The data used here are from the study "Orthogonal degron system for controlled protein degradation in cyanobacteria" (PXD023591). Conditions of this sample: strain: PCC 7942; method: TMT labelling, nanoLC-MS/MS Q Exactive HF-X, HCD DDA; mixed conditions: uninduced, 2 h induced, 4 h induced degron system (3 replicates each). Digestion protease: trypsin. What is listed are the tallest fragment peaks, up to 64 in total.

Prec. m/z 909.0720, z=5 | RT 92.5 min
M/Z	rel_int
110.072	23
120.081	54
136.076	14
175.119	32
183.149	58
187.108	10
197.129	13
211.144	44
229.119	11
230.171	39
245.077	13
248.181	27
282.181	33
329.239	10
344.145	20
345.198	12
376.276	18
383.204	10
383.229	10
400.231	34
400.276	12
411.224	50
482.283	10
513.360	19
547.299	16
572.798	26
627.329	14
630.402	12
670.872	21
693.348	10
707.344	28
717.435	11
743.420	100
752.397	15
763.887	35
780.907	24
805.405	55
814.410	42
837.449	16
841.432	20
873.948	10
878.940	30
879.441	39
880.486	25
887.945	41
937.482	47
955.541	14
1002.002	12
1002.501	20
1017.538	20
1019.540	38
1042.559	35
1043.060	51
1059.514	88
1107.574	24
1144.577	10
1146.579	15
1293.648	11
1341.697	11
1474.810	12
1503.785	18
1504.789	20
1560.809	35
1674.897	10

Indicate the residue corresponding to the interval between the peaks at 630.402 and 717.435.
It works out to 87.033, which fits serine (S) (residue mass 87.032).

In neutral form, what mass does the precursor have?
The neutral mass is 4540.324 Da, from (m/z − 1.00728) × 5.

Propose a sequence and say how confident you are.
[TMT6plex]-VTTVSMGNPHC[Carbamidomethyl]ITFVEDVAAVPLAEIGPLFEHHPVFPQR
Confidence: 99%
Next best: none in contention

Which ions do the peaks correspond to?
110.072 imm(H); 120.081 imm(F); 175.119 y1; 183.149 internal-PL-CO; 187.108 internal-VS; 197.129 internal-VP; 211.144 internal-PL; 229.119 internal-VE; 230.171 cleaved tag; 245.077 internal-ED; 282.181 internal-PLA; 329.239 b1; 344.145 internal-VED; 383.204 y3-NH3; 400.231 y3; 411.224 internal-PLAE; 547.299 y4; 627.329 b10++; 630.402 b4; 707.344 b11++; 717.435 b5; 743.420 y6; 752.397 y12++; 763.887 b12++; 780.907 y13++; 805.405 b13-H2O++; 814.410 b13++; 837.449 y14++; 878.940 b14-H2O++; 879.441 b14-H2O++ isotope; 880.486 y7; 887.945 b14++; 937.482 b15++; 1002.002 b16++; 1002.501 b16++ isotope; 1017.538 y8; 1019.540 b8; 1042.559 y18++; 1043.060 y18++ isotope; 1059.514 b17++; 1144.577 b19++; 1146.579 y9; 1293.648 y10; 1503.785 y12; 1504.789 y12 isotope; 1560.809 y13